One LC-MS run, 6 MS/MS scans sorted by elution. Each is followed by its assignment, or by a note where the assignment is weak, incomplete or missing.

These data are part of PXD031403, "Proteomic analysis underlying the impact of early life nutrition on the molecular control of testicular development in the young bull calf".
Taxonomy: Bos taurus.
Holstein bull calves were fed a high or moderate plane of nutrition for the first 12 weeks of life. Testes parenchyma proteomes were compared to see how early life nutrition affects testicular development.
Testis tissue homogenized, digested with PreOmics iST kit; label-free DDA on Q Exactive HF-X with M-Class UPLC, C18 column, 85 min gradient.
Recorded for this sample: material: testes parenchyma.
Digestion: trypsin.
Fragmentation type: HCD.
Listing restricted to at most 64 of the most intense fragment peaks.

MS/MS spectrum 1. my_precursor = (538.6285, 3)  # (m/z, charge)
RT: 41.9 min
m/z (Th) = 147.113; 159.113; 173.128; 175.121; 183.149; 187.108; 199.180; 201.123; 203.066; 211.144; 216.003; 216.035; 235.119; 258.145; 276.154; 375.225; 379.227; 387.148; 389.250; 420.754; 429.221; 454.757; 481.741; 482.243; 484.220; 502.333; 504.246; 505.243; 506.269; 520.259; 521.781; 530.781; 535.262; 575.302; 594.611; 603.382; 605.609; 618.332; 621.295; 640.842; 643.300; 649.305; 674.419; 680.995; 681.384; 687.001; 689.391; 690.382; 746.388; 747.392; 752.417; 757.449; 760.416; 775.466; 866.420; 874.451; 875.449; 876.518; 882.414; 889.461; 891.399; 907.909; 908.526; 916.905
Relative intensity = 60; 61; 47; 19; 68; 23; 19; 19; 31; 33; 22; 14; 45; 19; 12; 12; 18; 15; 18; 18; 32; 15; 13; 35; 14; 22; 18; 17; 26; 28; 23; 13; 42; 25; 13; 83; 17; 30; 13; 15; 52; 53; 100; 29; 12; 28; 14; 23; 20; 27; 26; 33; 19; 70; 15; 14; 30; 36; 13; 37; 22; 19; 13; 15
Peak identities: y1 +K = 147.113 | y4 +ELI = 502.333 | y7 +PSA = 757.449 | y7^2 = 379.227 | y12^2 = 640.842 | y13^2 +V = 690.382 | b2 +PH = 235.119 | b8^2 = 429.221 | b12^2 = 621.295 | y11-H2O^2 = 575.302 | y13-H2O^2 = 681.384
Shortlist:
1) PHVLSGEHPSAELIK [about even, 40%]
2) other [about even, 60%]

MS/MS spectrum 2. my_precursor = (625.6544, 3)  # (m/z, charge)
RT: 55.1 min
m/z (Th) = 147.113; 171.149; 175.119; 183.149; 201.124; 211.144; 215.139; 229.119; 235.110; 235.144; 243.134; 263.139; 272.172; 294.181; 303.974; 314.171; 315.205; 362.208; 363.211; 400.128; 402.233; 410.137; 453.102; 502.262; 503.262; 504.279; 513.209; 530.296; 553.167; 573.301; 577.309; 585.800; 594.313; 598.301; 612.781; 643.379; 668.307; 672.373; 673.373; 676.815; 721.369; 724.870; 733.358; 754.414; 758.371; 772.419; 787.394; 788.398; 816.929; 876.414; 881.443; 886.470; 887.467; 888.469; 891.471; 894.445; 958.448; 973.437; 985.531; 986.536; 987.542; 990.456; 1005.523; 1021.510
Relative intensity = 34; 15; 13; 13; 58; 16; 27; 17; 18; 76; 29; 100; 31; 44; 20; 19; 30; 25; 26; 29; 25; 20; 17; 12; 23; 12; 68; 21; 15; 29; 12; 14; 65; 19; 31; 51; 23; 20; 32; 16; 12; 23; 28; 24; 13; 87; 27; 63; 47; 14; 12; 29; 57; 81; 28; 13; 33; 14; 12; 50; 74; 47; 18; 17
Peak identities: y1 +K = 147.113 | y3 +PA = 315.205 | y4 +S = 402.233 | y5 +Q = 530.296 | y6 +L = 643.379 | y7 +E = 772.419 | b4 = 504.279 | b7 +QEN[Deamidated] = 876.414 | b8 +N = 990.456 | y2-NH3 = 201.124 | y7-H2O = 754.414 | b2-NH3 = 211.144 | b8-NH3 = 973.437
Shortlist:
1) KVEFQEN[Deamidated]NIELQSPAK [more likely than not, 75%]
2) KVEFQ[Deamidated]ENNIELQSPAK [less likely, 15%]
The fragments leave the site open.

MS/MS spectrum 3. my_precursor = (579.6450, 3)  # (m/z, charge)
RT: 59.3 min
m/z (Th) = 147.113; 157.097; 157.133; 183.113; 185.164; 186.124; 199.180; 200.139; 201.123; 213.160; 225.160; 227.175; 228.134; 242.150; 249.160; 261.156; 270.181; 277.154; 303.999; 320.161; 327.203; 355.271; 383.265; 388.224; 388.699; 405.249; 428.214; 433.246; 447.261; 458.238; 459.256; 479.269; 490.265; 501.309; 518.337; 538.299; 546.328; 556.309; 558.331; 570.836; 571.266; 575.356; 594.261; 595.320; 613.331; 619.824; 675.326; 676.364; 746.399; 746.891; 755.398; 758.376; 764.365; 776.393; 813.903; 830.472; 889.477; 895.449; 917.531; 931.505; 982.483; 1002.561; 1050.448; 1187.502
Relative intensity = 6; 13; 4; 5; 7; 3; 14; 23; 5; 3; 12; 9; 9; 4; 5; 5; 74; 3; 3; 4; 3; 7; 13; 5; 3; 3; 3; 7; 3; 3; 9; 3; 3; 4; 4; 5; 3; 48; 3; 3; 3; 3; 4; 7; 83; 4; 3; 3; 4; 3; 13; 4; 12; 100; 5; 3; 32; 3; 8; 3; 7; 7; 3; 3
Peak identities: y1 +K = 147.113 | y2 +N = 261.156 | y8 = 895.449 | y9 +S = 982.483 | y11^2 +AK[Carbamidomethyl] = 619.824 | y12^2 +I = 676.364 | y14^2 +GT = 755.398 | b2 +NL = 228.134 | y14-H2O^2 = 746.399 | y14-NH3^2 = 746.891 | a2 = 200.139
Shortlist:
1) NLGTIAK[Carbamidomethyl]SGTSEFLNK [about even, 40%]
2) other [about even, 60%]

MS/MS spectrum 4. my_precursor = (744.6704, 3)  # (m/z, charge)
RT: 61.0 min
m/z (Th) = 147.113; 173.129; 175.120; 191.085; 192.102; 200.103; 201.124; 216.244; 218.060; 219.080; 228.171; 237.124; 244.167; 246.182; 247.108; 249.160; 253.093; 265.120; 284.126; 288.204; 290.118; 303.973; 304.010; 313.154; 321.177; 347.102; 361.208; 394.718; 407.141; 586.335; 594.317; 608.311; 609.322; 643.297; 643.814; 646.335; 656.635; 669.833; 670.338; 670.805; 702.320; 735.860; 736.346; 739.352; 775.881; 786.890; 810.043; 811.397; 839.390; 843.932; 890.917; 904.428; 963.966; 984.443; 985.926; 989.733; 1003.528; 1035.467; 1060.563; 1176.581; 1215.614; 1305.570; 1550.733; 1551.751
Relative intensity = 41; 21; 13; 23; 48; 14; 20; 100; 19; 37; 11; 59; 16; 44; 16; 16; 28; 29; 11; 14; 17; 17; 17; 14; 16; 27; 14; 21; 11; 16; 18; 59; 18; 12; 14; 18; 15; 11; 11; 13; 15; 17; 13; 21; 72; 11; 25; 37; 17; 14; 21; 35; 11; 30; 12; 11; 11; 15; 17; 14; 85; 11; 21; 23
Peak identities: y1 +K = 147.113 | y2 +V = 246.182 | y3 +D = 361.208 | y6^2 +QWL = 394.718 | y8 +K[Carbamidomethyl]S = 1060.563 | y10^2 +YD = 669.833 | y12 +PD = 1550.733 | y12^2 = 775.881 | y13^2 +A = 811.397 | y15^2 +GE = 904.428 | y16^2 +C[Carbamidomethyl] = 984.443 | y16^3 = 656.635 | b2 +YT = 265.120 | y2-H2O = 228.171 | b2-H2O = 247.108 | b3-H2O = 407.141 | a2 = 237.124 | int(APD) = 284.126 | int(C[Carbamidomethyl]GE) = 347.102 | y10^2 isotope = 670.338
Shortlist:
1) YTC[Carbamidomethyl]GEAPDYDK[Carbamidomethyl]SQWLDVK [more likely than not, 70%]
2) other [less likely, 30%]

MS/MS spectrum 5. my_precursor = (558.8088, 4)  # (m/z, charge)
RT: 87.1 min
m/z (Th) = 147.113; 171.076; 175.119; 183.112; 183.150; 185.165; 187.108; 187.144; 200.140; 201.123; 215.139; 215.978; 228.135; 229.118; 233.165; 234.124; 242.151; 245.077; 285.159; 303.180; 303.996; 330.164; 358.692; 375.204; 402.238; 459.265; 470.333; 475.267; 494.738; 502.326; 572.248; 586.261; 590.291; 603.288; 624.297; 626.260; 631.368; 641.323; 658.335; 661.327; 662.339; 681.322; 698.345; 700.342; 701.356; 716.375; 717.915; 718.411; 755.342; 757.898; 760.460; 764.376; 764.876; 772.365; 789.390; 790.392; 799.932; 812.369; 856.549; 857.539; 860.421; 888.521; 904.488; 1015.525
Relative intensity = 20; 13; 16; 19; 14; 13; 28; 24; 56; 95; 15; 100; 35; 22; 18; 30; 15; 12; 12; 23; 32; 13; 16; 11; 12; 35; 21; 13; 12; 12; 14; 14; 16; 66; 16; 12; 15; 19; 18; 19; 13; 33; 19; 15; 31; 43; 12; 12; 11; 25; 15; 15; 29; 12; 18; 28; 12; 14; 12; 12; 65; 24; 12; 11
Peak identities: -
Shortlist: unassigned

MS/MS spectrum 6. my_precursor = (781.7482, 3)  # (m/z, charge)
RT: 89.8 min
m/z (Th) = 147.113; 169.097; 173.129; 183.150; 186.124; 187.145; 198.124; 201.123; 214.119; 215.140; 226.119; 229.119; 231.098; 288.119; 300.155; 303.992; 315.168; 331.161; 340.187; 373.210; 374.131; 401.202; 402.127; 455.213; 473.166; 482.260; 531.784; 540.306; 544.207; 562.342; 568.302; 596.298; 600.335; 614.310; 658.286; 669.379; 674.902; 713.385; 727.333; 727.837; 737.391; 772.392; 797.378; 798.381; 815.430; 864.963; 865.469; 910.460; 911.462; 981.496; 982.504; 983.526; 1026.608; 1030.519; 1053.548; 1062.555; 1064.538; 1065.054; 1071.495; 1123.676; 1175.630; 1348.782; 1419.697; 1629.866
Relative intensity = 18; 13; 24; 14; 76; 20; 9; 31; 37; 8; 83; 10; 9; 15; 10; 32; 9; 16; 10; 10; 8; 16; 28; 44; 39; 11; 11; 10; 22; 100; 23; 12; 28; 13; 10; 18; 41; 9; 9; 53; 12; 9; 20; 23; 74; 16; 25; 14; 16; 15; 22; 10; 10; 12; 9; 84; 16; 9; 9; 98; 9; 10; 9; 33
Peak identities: y1 +K = 147.113 | y5 = 600.335 | y6 +H = 737.391 | y9 +PEV = 1062.555 | y9^2 = 531.784 | y10 +I = 1175.630 | y12 +ED = 1419.697 | y14 +PI = 1629.866 | y14^2 = 815.430 | y15^2 +V = 864.963 | y19^2 = 1065.054 | b2 +NV = 214.119 | b3 +T = 315.168 | b6 +EGL = 614.310 | b7 +V = 713.385 | b6-H2O = 596.298 | b17-H2O^2 = 911.462 | a2 = 186.124 | int(TEG) = 288.119 | int(EGL) = 300.155 | int(PIE) = 340.187 | int(TEGL) = 401.202 | int(PIED) = 455.213 | int(PIEDI) = 568.302 | y15^2 isotope = 865.469
Shortlist:
1) NVTEGLVPIEDIPEVHPDLQK isolated at M+1 [almost certain, 99%]